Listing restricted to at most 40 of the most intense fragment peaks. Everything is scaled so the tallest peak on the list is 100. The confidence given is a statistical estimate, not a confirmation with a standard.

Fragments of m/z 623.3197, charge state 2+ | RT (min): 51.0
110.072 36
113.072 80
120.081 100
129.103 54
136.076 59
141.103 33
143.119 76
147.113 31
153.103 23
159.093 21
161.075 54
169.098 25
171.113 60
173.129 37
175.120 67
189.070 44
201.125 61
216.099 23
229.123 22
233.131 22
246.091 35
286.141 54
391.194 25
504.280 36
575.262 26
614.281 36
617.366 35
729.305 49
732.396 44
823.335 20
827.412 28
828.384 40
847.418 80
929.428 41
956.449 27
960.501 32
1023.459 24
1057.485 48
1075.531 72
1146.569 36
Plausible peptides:
1. VADLDDIISER | 0.50
2. VADLDDILSER | 0.50
Leucine and isoleucine cannot be told apart here.
Neutral mass: 1244.625 Da
Fragment assignments (top candidate):
mz,ion
847.418,y7
143.119,a2
1075.531,y9
175.120,y1
171.113,b2
286.141,b3
732.396,y6
504.280,y4
1146.569,y10
617.366,y5
960.501,y8
391.194,y3
153.103,b2-H2O

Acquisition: The protease here was trypsin. Fragmentation type: HCD.